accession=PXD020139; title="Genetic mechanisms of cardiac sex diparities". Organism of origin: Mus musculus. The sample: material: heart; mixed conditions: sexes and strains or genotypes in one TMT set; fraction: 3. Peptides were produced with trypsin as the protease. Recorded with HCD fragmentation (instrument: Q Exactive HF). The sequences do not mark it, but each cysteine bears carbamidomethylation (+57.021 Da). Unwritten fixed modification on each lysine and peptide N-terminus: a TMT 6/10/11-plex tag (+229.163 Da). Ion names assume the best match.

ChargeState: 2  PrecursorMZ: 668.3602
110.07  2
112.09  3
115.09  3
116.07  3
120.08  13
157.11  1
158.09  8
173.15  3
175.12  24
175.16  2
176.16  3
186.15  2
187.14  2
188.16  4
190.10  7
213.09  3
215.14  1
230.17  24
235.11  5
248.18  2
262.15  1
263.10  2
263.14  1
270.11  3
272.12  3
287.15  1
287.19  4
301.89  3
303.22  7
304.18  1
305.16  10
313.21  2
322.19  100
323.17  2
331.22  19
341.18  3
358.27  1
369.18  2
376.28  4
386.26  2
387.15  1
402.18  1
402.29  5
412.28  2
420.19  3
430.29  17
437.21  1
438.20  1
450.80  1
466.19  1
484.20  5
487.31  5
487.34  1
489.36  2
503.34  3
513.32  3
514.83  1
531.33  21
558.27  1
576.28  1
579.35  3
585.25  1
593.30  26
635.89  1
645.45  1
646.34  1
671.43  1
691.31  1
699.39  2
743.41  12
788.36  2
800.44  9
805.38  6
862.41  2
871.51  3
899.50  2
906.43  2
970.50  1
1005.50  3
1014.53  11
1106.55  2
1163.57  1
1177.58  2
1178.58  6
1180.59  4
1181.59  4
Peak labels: 112.09 R-17 immonium; 120.08 F immonium; 157.11 y1-18; 158.09 y1-17; 175.12 y1; 213.09 int PD; 230.17 whole tag; 235.11 int DF-28; 263.10 int DF; 270.11 int PDG; 272.12 int DGV; 303.22 a1; 304.18 y2-18; 305.16 y2-17; 322.19 y2; 331.22 b1; 369.18 int PDGV; 387.15 int DGVD; 402.29 a2; 412.28 b2-18; 420.19 y3-17; 430.29 b2; 437.21 y3; 484.20 int PDGVD; 503.34 a3; 513.32 b3-18; 531.33 b3; 576.28 y5-17; 593.30 y5; 691.31 y6-17; 743.41 b5; 788.36 y7-17; 800.44 b6; 805.38 y7; 871.51 a7; 899.50 b7; 906.43 y8; 1005.50 y9; 1014.53 b8
Rank 1: TVTPDGVDFR
Confidence in the match: 99%
Close rivals: -
Molecular formula: C56[13C]4H95N14[15N]O19 | Precursor error: +1.9 ppm | Share of listed intensity explained: 78% | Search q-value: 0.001 | From protein: Carnitine O-palmitoyltransferase 1, muscle isoform (Cpt1b, Q924X2) | Protein positions: 13-22 | Organism: Mus musculus | Cleavage: one end was not made by the enzyme | Order not fixed by the main ion series: P4-D5